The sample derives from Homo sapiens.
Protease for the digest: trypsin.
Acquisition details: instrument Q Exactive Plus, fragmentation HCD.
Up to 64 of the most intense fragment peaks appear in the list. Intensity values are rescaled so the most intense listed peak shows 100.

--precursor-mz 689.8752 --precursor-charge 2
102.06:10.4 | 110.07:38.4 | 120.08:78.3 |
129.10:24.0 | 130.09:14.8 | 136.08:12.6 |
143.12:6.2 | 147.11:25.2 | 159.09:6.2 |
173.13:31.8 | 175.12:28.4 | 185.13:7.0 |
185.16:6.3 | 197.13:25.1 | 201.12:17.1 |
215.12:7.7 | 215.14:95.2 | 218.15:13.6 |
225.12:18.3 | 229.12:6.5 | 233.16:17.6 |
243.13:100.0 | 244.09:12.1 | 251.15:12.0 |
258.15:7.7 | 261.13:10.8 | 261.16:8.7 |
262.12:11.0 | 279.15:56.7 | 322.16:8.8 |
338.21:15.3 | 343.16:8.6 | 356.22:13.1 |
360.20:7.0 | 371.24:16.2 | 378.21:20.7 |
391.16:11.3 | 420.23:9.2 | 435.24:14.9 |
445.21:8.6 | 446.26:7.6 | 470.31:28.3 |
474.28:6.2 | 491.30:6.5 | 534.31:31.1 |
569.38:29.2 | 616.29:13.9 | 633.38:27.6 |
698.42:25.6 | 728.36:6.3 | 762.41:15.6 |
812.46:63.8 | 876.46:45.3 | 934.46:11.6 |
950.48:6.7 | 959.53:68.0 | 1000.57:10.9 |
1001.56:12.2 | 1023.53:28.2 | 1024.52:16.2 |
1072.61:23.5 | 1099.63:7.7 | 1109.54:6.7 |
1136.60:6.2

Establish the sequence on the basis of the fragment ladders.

Precursor m/z = 689.8752, charge = 2+, neutral mass = 1377.736 Da.

The y-ion series, read from the C-terminus, with a start of 19.018 (water plus a proton):
y1 175.12: +156.10 = R
y2 322.16: +147.04 = M(+15.99)
y3 435.24: +113.08 = L/I
y4 534.31: +99.07 = V
y5 633.38: +99.07 = V
y6 762.41: +129.03 = E
y7 876.46: +114.05 = N
y8 1023.53: +147.07 = F
y9 1136.60: +113.07 = L/I
What remains between the final y ion and the whole peptide (MH+)? 242.14 = possibly E + L/I, or K + N (order not shown)

b-ion ladder, read starting at the N-terminus, from a single proton (1.007):
b2 243.13: +242.12 = possibly E + L/I, or K + N (order not shown)
b3 356.22: +113.09 = L/I

Together the steps give [gap 242.12]LFNEVVLM(ox)R, with each open stretch written as its mass. Read L as L or I.

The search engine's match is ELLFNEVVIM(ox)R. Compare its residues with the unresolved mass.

EL weighs 242.127, for the gap of 242.12.
The peptide's calculated mass is 1377.733 Da.

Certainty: firm, 99%
Peak identities: 102.06: a1, 120.08: imm F, 175.12: y1, 201.12: internal EV-CO, 215.14: a2, 225.12: b2-H2O, 229.12: internal EV, 233.16: internal LF-CO, 243.13: b2, 244.09: internal NE, 261.16: internal LF, 262.12: internal FN, 322.16: y2, 338.21: b3-H2O, 343.16: internal NEV, 356.22: b3, 371.24: y3-CH4SO, 391.16: internal FNE, 435.24: y3, 470.31: y4-CH4SO, 534.31: y4, 569.38: y5-CH4SO, 633.38: y5, 698.42: y6-CH4SO, 728.36: b6-H2O, 762.41: y6, 812.46: y7-CH4SO, 876.46: y7, 959.53: y8-CH4SO, 1023.53: y8, 1072.61: y9-CH4SO, 1136.60: y9